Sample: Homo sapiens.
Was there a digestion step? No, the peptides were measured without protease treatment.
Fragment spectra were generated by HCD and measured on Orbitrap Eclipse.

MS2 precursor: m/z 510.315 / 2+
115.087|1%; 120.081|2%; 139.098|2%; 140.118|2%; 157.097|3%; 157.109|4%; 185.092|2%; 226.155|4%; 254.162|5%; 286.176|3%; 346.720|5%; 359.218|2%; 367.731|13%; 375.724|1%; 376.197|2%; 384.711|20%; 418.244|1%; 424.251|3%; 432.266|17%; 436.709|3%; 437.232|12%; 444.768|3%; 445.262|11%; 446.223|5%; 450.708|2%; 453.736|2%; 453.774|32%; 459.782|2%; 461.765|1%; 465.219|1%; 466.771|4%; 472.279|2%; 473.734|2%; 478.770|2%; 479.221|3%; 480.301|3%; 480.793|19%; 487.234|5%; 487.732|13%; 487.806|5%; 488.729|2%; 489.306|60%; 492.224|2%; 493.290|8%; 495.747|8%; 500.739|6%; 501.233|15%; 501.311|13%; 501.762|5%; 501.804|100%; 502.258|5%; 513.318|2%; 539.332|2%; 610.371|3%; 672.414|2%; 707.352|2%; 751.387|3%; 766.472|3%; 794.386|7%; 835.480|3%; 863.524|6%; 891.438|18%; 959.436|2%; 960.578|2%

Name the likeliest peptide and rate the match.
RPRAPRPGL
Posterior probability: 0.95

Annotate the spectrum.
254.162 → b2
286.176 → y3
359.218 → b6-NH3(2+)
367.731 → b6(2+)
432.266 → y8(2+)
444.768 → b8(2+)
501.311 → prec-H2O(2+)
501.804 → prec-NH3(2+)
539.332 → y5
610.371 → y6
766.472 → y7
863.524 → y8

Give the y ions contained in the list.
y3, y5, y6, y7 and y8.

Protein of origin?
KN motif and ankyrin repeat domain-containing protein 3 (KANK3, Q6NY19), residues 72 to 80.